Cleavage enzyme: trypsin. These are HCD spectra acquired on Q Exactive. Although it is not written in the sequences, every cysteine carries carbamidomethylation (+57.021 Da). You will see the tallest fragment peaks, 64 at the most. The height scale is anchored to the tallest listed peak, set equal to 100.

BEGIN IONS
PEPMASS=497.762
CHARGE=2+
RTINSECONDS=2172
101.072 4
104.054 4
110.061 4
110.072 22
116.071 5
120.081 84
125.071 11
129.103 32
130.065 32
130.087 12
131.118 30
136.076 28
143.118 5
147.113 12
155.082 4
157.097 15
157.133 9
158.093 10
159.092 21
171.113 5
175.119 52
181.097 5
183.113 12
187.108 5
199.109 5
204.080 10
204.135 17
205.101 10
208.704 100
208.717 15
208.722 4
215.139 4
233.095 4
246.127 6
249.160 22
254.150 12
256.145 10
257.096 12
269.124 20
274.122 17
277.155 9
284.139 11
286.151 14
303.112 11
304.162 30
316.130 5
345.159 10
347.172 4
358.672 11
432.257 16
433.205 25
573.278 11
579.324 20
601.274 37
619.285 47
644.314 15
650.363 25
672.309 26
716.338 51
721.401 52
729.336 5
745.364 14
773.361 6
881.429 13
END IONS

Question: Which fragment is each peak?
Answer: y1 +R = 175.119, y4 +GIS = 432.257, y5 +F = 579.324, y6 +A = 650.363, y7 +A = 721.401, y8 +C = 881.429, b2 +LC = 274.122, b3 +A = 345.159, y1-NH3 = 158.093, a2 = 246.127, internal CAA = 303.112, internal AAFG = 347.172, Imm-F = 120.081

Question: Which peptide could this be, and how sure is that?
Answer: LCAAFGISR
Assignment confidence: 99%

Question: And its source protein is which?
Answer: acetyl-CoA C-acyltransferase (BOX15_Mlig020026g3, A0A267DFU4), residues 232 to 240; the same sequence is also encoded elsewhere (other genes: 4).

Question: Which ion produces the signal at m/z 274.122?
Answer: m/z 274.122: b2, the first 2 residues (LC), charge 1+.